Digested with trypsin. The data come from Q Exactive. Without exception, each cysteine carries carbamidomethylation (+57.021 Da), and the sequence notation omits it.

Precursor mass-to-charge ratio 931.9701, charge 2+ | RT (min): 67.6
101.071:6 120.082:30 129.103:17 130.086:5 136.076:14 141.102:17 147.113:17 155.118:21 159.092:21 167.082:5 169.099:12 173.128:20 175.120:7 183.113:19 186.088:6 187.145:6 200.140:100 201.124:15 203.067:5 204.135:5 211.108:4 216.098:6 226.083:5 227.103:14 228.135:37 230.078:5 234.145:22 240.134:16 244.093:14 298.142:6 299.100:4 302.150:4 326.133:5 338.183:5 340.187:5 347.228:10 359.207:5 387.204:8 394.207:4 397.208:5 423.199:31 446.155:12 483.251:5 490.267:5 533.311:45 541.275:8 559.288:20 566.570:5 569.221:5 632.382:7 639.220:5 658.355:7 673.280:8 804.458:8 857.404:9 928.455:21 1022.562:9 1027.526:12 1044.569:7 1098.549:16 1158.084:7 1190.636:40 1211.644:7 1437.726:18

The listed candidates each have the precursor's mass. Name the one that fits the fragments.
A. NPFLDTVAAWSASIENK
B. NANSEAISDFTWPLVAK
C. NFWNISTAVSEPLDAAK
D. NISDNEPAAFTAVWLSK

D (NISDNEPAAFTAVWLSK). Matches among the b and y ions: 1 for A, 2 for B, 1 for C and 10 for D.

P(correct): 0.99
What each peak is: 200.14 a2 | 533.31 y4 | 1190.64 y11 | 228.14 b2 | 120.08 imm(F) | 234.15 y2 | 159.09 imm(W) | 173.13 int IS-CO | 559.29 int PAAFTA | 183.11 int IS-H2O | 129.10 y1-H2O | 141.10 int PA-CO | 147.11 y1 | 240.13 int PAA | 201.12 int IS | 244.09 int NE | 227.10 int EP | 169.10 int PA | 446.16 int SDNE | 347.23 y3 | 1022.56 y9 | 804.46 y7 | 673.28 b6 | 387.20 int WLS | 632.38 y5 | 216.10 int NE-CO | 298.14 b3-NH3 | 203.07 int SD | 130.09 y1-NH3 | 226.08 int NE-H2O | 230.08 int DN | 211.11 b2-NH3